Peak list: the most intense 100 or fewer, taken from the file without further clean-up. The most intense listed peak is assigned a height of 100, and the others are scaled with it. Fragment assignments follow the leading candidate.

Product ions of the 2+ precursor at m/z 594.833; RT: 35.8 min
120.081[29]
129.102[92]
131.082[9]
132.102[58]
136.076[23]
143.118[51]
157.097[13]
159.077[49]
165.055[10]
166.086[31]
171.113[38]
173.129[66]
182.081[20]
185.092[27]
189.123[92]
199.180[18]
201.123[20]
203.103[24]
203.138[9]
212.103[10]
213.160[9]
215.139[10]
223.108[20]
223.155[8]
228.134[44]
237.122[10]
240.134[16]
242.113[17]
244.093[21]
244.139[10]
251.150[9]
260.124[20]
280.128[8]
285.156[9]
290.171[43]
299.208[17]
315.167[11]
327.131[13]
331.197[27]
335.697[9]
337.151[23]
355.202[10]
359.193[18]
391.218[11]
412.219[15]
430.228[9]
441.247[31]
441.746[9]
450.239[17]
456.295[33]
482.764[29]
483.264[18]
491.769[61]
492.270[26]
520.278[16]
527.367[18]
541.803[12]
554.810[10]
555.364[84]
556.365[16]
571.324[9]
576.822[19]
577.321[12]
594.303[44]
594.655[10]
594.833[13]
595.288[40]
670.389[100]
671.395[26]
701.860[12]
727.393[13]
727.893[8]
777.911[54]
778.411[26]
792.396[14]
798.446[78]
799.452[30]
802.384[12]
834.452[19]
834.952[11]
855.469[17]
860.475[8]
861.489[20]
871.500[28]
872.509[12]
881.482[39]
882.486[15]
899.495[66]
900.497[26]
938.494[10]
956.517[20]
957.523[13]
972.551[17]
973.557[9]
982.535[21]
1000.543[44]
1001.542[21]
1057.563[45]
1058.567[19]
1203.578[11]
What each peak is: y(1) 132.102, y(2) 189.123, y(3) 290.171, y(4) 391.218, b(2) 244.139, b(4) 456.295, b(5) 555.364, b(6) 670.389, b(6)(2+) 335.697, b(7) 798.446, b(8) 899.495, b(9) 1000.543, b(10) 1057.563, y(2)-H2O 171.113, b(8)-H2O 881.482, b(8)-H2O(2+) 441.247, b(9)-H2O 982.535, b(9)-H2O(2+) 491.769, b(10)-H2O(2+) 520.278, a(5) 527.367, a(8) 871.500, a(9) 972.551, precursor(2+) 594.833, TTG-H2O internal 242.113, TTG internal 260.124, b(8)-H2O(2+) M+1 441.746, b(9)-H2O(2+) M+1 492.270, b(5) M+1 556.365, b(6) M+1 671.395, b(7) M+1 799.452, a(8) M+1 872.509, b(8)-H2O M+1 882.486, b(8) M+1 900.497, a(9) M+1 973.557, b(9) M+1 1001.542, b(10) M+1 1058.567
Interpretation: SRVLVDQTTGL - 99%
Molecular formula: C50H89N15O18
Theoretical neutral mass: 1187.6510 Da
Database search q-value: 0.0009
Protein: ELAV-like protein 1 (ELAVL1, Q15717)
Taxon: Homo sapiens
Observed mass: 1187.651 Da
Cleavage: one end was not made by the enzyme
Residues whose order the peaks leave open: S1-R2, V3-L4

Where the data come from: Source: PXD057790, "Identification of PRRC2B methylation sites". Sample origin: Homo sapiens. Recorded for this sample: strain: HEK 293T; extract: chymotrypsin digest. The protease here was chymotrypsin. MS/MS on Q Exactive, fragmentation by HCD.